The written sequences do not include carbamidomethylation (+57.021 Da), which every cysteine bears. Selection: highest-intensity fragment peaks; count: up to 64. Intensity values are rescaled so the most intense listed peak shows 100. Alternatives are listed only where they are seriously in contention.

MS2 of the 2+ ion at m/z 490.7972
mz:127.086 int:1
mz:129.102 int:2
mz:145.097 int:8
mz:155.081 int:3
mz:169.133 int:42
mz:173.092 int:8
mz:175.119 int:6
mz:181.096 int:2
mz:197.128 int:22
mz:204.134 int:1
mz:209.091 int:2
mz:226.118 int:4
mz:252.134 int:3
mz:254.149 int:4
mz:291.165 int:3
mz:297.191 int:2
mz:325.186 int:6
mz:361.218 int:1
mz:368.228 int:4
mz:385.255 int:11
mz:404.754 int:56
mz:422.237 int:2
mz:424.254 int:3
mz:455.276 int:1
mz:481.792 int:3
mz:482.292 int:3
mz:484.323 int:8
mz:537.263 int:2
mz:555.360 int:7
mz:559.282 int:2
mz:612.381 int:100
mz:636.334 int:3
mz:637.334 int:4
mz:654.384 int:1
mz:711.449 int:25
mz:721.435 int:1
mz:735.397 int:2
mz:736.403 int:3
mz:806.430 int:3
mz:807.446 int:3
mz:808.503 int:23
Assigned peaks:
  175.12 y1+ +R
  385.26 y3+ +PI
  484.32 y4+ +V
  555.36 y5+ +A
  612.38 y6+ +G
  711.45 y7+ +V
  808.50 y8+ +P
  404.75 y8++
  455.28 y9++ +T
  173.09 b2+ +AT
  368.23 y3-NH3+
  155.08 b2-H2O+
  252.13 b3-H2O+
  145.10 a2+
  481.79 precursor-H2O++
  169.13 int PV-CO
  197.13 int PV
  254.15 int PVG
  325.19 int PVGA
  424.25 int PVGAV
  482.29 precursor-H2O++ iso1
Best match: ATPVGAVPIR (99%)
Chemical formula: C44H77N13O12
Monoisotopic mass: 979.5815 Da
Mass error: -1.6 ppm
Share of listed intensity explained: 88%
Protein match: Transmembrane protease serine 13 (TMPRSS13, Q9BYE2)
Location: 124-133
Protein's organism: Homo sapiens
Measured neutral mass: 979.580 Da

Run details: The sample derives from Homo sapiens. The peptides come from proteins digested with trypsin. Fragment ions were generated by HCD.